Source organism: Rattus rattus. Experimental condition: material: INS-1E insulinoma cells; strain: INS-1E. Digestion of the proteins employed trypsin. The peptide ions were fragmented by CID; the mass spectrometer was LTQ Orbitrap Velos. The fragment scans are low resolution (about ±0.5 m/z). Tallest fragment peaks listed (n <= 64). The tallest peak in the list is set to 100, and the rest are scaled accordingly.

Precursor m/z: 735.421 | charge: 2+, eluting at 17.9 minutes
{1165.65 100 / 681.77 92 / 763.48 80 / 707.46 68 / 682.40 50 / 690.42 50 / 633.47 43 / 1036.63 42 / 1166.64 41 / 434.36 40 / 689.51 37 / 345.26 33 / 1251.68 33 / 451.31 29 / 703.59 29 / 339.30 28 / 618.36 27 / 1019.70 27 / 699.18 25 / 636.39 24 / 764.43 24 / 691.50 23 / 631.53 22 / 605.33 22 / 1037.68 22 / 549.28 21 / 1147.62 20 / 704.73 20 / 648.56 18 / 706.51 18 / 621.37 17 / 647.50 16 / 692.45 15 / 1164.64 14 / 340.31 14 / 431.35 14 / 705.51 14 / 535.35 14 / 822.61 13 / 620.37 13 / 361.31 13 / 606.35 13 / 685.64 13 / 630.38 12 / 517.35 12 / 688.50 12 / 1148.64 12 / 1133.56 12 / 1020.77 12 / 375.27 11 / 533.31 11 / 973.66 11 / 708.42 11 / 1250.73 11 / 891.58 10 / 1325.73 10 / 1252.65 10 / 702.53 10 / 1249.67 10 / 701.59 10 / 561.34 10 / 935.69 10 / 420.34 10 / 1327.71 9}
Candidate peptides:
1. [+304.2054]-ETLDQQK[+304.2054] (99%)
Elemental formula: C49[13C]14H108N16[15N]2O21; Theoretical neutral mass: 1468.8347 Da; Intensity explained: 37%; Cleavages seen: 6 of 6; Source protein: Coatomer subunit alpha (Copa, G3V6T1); Location: 1079-1085; Neutral mass: 1468.827 Da; Order not shown by the fragments: none
Fragment assignments: b1 at 434.36; y1 at 451.31; b2-H2O at 517.35; b2 at 535.35; y2-H2O at 561.34; a3 at 620.37; b3-H2O at 630.38; b3 at 648.56; y3-H2O at 689.51; y3-NH3 at 690.42; y3-NH3 M+1 at 691.50; y3 at 707.46; y3 M+1 at 708.42; b4 at 763.48; b4 M+1 at 764.43; y4 at 822.61; b5 at 891.58; y5 at 935.69; b6 or y6-NH3 at 1019.70; y6 at 1036.63; y6 M+1 at 1037.68